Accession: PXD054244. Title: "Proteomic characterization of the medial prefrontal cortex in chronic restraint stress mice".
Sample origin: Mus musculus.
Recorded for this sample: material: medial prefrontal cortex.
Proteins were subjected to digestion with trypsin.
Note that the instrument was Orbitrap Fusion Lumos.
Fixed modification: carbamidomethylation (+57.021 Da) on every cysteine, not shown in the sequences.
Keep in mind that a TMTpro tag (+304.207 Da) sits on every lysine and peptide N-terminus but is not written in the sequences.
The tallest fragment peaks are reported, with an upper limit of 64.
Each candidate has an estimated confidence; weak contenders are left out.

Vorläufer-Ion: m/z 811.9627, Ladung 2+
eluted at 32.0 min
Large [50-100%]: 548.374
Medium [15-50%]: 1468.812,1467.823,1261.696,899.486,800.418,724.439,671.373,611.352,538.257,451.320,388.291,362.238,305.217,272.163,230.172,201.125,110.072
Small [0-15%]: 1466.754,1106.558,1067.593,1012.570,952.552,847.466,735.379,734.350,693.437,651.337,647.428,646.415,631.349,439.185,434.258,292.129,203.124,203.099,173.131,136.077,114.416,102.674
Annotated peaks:
whole tag 305.217
b1+ 362.238
int PPDE 439.185
y1+ 451.320
int PPDEV 538.257
y2+ 611.352
y8++ 631.349
int PPDEVI 651.337
b4+ 671.373
y3+ 724.439
b5+ 800.418
b6+ 899.486
y5+ 952.552
b7+ 1012.570
y8+ 1261.696
Peptide: GPPDEVICK
Estimated confidence: 0.99
Modifications: only the fixed ones
Elemental formula: C59[13C]14H121N13[15N]4O21S
Calculated monoisotopic mass: 1621.8995 Da
Precursor error: +7.0 ppm
Bonds covered: 6 of 8
Source protein: Tubulin-specific chaperone D (Tbcd, Q8BYA0)
Taxon: Mus musculus
Residues the ladder does not order: P2-D4